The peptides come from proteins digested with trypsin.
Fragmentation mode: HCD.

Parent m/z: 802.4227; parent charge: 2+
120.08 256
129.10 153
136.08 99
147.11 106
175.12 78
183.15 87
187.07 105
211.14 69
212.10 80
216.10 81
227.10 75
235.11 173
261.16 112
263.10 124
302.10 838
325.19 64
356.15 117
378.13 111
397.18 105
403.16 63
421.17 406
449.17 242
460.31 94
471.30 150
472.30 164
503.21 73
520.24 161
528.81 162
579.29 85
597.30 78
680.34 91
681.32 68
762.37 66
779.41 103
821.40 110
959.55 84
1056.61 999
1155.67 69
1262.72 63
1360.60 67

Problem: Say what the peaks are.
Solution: [(147.11, "y1"), (460.31, "y4"), (959.55, "y9"), (1056.61, "y10"), (528.81, "y10^2+"), (1155.67, "y11"), (187.07, "b2"), (302.10, "b3"), (449.17, "b4"), (129.10, "y1-H2O"), (421.17, "a4"), (212.10, "internal PN"), (216.10, "internal NT"), (235.11, "internal DF-CO"), (263.10, "internal DF"), (378.13, "internal DDF"), (397.18, "internal PNAN"), (597.30, "internal PNANTV"), (120.08, "imm. F")]

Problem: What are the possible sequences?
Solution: ADDFVPNANTVTVLK (secure)

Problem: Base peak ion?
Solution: m/z 1056.61: y10, the last 10 residues (PNANTVTVLK), charge 1+.

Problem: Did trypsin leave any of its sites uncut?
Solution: Missed cleavages: none.

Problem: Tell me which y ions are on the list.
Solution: y1, y4, y9, y10 and y11.